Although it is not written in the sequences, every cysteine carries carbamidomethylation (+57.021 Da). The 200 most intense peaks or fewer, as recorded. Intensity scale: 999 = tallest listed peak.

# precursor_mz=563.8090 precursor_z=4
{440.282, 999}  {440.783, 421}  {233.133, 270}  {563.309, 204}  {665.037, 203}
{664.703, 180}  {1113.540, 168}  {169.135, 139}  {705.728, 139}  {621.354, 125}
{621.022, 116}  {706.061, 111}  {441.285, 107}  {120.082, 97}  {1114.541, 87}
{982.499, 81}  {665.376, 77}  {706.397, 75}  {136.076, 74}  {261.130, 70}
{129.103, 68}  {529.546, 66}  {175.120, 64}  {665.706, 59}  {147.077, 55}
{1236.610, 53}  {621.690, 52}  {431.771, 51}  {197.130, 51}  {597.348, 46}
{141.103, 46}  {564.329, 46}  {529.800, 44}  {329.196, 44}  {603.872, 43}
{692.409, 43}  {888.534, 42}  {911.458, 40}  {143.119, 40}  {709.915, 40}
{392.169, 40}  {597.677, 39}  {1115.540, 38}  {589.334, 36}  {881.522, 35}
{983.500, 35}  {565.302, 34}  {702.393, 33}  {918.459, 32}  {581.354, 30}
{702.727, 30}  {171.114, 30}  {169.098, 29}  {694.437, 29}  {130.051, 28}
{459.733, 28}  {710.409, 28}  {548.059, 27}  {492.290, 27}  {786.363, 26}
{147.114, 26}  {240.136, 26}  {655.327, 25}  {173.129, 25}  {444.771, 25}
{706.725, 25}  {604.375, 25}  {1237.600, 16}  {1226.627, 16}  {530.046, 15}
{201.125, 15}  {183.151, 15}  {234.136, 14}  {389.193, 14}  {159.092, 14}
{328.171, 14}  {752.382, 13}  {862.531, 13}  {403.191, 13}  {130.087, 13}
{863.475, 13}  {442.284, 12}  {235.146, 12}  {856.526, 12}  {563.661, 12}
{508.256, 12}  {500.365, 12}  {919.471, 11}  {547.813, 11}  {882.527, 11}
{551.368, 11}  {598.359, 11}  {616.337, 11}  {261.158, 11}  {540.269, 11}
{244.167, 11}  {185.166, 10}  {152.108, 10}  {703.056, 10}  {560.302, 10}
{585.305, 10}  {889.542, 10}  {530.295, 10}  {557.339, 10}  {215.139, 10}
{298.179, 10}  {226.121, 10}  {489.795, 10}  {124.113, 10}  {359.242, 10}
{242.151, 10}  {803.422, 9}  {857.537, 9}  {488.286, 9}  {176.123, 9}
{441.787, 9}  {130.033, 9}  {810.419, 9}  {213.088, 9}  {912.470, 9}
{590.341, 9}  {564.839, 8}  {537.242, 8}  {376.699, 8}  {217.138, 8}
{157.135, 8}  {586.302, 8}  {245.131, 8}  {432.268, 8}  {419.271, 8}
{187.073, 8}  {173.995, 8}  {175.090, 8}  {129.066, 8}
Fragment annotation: 175.120 is y_1 +R | 329.196 is y_3 +PG | 440.282 is y_8^2 | 603.872 is y_11^2 +VLD | 709.915 is y_13^2 +PD | 597.348 is y_16^3 +TNR | 621.022 is y_17^3 +A | 664.703 is y_18^3 +M | 702.393 is y_19^3 +I | 261.130 is b_2 +M(ox)I | 392.169 is b_3 +M | 581.354 is y_5-NH3 | 694.437 is y_6-NH3 | 862.531 is y_8-NH3 | 431.771 is y_8-NH3^2 | 197.130 is b_2-CH4SO | 328.171 is b_3-CH4SO | 233.133 is a_2 | 547.813 is parent-CH4SO^4 | 141.103 is int. PA-CO | 169.098 is int. PA | 213.088 is int. PD | 217.138 is int. IM-CO | 245.131 is int. IM | 540.269 is int. PDVLD | 551.368 is int. PALLR | 176.123 is y_1+i | 234.136 is a_2+i | 440.783 is y_8^2+i | 441.285 is y_8^2+2i | 441.787 is y_8^2+3i | 548.059 is parent-CH4SO^4+i | 597.677 is y_16^3+i | 604.375 is y_11^2+i | 621.354 is y_17^3+i | 621.690 is y_17^3+2i | 665.037 is y_18^3+i | 665.376 is y_18^3+2i | 665.706 is y_18^3+3i | 702.727 is y_19^3+i | 703.056 is y_19^3+2i
Top candidate: M(ox)IMATNRPDVLDPALLRPGR
ID confidence: good
Alternative assignments: none in contention
PTMs: oxidation on M1; Chemical formula: C96H166N30O28S2; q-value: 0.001; Stretches of unproven order: T5-R7, P8-D9, V10-D12, P13-R17, P18-G19

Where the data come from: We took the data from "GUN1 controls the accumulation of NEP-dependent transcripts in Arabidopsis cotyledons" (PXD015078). The sample derives from Arabidopsis thaliana. The sample: strain: Col-0; genotype: wild type; material: seedlings (cotyledons); treatment: lincomycin; time: 6 days after sowing; extract: soluble protein fraction. Digest: trypsin. The instrument used was Q Exactive.